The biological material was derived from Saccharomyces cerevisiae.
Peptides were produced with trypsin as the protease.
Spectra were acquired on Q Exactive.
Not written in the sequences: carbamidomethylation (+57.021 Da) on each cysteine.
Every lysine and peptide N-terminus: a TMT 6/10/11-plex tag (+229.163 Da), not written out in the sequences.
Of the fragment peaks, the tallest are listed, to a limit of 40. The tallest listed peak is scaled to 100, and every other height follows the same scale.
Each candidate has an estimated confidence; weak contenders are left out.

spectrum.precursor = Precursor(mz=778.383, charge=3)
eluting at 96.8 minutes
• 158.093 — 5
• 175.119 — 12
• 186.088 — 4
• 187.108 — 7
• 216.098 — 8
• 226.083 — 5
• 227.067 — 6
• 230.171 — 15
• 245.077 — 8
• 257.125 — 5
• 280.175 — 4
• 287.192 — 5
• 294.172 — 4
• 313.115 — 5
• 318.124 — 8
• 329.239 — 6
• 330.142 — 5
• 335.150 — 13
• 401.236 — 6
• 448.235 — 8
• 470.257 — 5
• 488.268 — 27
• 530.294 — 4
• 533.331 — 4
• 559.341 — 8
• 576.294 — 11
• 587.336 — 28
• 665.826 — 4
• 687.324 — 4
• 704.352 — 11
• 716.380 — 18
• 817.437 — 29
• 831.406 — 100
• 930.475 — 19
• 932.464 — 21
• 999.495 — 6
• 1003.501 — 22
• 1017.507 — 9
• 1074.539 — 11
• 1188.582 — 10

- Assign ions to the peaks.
  - y1, 175.12
- y2, 335.15
- y3, 448.24
- y4, 576.29
- y5, 704.35
- y6, 817.44
- y7, 932.46
- y8, 1003.50
- y9, 1074.54
- y10, 1188.58
- b1, 287.19
- b2, 401.24
- b3, 488.27
- b4, 587.34
- b5, 716.38
- b6, 831.41
- b7, 930.48
- b8, 1017.51
- y1-NH3, 158.09
- y2-NH3, 318.12
- y5-NH3, 687.32
- b3-H2O, 470.26
- b8-H2O, 999.50
- a4, 559.34
- internal-NA, 186.09
- internal-SV, 187.11
- internal-SQ, 216.10
- internal-ED-H2O, 227.07
- internal-ED, 245.08
- internal-QQ, 257.13
- internal-SQN, 330.14
- intact tag, 230.17

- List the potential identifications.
    GNSVEDVSQNAADLQQICR	99%

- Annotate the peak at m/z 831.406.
  m/z 831.406 is identified as b6, representing the first 6 residues (GNSVED), charge 1+.

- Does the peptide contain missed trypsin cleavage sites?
  No, none.

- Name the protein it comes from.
  Large ribosomal subunit protein uL6A (RPL9A, P05738), residues 148 to 166; it is shared, with other genes numbering 1.

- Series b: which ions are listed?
  b1, b2, b3, b4, b5, b6, b7 and b8.